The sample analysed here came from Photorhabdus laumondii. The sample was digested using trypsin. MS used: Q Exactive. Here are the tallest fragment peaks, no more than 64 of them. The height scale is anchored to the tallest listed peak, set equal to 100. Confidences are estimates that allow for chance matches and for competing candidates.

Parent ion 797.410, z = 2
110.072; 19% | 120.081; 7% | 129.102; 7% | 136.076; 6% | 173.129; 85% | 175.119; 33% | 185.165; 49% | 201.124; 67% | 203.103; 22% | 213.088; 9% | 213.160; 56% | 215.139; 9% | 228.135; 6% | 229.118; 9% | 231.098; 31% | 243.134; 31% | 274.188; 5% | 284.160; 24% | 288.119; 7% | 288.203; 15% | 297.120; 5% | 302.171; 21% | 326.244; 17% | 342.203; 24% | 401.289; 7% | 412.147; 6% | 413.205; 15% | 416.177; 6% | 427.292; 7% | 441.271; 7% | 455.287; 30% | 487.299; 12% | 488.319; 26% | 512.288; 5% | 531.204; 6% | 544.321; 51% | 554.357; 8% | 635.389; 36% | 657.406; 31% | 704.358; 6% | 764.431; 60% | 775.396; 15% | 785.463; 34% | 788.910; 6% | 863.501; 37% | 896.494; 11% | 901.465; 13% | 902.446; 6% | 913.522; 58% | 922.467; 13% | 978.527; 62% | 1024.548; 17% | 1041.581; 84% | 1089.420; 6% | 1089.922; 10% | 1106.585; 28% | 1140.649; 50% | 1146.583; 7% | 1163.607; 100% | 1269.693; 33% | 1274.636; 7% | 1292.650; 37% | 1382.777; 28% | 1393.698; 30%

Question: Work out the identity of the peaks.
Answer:
120.081  imm(F)
173.129  a2
175.119  y1
201.124  b2
203.103  int TE-CO
213.088  int TE-H2O
215.139  int LT
229.118  int VE
231.098  int TE
284.160  b3-H2O
288.119  int TEG
288.203  y2
302.171  b3
401.289  y3
413.205  b4-H2O
416.177  int TEGQ
488.319  y4
635.389  y5
764.431  y6
863.501  y7
978.527  y8
1106.585  y9
1146.583  y10-NH3
1163.607  y10
1274.636  y11-H2O
1292.650  y11
1393.698  y12

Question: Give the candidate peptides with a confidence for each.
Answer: SLTEGQDVEFSIIR
Estimated confidence: 0.99
Another precursor seems to contribute: LVLEVQQQLGGGVVR, 2+, precursor 797.97. Ions: b2 213.160, y2 274.188, b3 326.244, b4 455.287, y5 487.299, y6 544.321, b5 554.357, y7 657.406, y8 785.463, y9 913.522, y10 1041.581, y11 1140.649, y12 1269.693, y13 1382.777